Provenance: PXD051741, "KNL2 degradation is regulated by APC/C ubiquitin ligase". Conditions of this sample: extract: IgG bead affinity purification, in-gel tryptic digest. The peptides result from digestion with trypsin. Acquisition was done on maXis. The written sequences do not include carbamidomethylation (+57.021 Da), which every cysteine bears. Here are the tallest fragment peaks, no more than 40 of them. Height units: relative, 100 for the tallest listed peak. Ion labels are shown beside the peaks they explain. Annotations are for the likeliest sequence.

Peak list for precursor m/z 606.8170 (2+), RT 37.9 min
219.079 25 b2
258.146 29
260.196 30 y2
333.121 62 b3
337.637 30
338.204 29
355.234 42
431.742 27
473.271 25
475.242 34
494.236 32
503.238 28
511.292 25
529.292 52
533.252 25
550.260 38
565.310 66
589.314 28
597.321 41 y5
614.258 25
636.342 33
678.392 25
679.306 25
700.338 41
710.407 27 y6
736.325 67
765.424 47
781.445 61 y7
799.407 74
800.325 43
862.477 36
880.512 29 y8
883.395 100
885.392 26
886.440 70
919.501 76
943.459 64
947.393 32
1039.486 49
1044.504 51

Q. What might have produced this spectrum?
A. M(ox)ANVAISSYLK, probability 99%

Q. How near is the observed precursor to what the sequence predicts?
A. The calculated m/z comes out at 606.8183, for an error of -2.1 ppm.

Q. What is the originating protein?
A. Pentatricopeptide repeat-containing protein At4g01990, mitochondrial (At4g01990, Q93WC5), residues 353 to 363; number of other genes with the same peptide: 1.

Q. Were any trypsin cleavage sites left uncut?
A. None.